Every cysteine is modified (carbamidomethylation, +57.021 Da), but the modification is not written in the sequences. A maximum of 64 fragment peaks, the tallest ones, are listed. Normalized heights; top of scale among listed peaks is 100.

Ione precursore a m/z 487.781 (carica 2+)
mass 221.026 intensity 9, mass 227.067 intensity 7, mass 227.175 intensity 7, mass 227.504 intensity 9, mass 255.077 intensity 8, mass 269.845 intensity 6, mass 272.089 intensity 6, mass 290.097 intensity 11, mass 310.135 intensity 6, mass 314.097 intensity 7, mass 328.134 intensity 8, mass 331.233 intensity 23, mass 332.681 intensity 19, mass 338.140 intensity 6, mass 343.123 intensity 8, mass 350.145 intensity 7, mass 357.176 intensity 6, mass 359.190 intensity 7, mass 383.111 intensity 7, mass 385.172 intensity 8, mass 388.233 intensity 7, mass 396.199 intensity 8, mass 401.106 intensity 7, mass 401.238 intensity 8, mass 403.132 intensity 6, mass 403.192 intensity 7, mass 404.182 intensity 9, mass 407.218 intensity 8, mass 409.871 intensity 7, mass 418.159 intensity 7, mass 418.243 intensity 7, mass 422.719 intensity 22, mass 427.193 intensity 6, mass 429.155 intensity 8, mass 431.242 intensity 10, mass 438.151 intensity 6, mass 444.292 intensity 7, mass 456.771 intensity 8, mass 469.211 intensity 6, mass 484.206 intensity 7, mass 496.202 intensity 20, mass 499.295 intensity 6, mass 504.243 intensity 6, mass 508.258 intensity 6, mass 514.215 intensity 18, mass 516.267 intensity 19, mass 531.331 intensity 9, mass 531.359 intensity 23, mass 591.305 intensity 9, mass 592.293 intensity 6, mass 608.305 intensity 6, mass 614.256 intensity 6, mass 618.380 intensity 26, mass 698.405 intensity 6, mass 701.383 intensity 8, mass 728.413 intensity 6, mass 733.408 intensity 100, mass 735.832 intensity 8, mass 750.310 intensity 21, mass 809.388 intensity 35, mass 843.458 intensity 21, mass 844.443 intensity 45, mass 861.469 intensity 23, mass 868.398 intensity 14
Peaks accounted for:
331.233,y3 +IAK
618.380,y6 +SSL
733.408,y7 +D
861.469,y8 +Q
431.242,y8^2
357.176,b3 +LQD
843.458,y8-H2O
844.443,y8-NH3
422.719,y8-NH3^2
514.215,b5-NH3
227.175,internal LI
272.089,internal DSS-H2O
290.097,internal DSS
401.238,internal SSLI
418.159,internal QDSS
Possible peptides:
* LQDSSLIAK, 99%
Modifications: none; Molecular formula: C42H75N11O15; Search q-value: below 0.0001; Protein: Transcriptional regulator, LysR family (BruAb2_0097, Q579Y6); Taxon: Brucella abortus

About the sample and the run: organism=Brucella abortus. Cells lysed with DDM buffer and sonicated; avidin blocking; MpcA-StrepTag affinity purification on MagStrep XT beads; FASP tryptic digestion; LC-MS/MS on a timsTOF Pro. The sample: material: cell lysate; extract: Strep-tag affinity pull-down of MpcA (MagStrep XT beads). The protein sample was treated with trypsin for digestion. The data come from timsTOF Pro.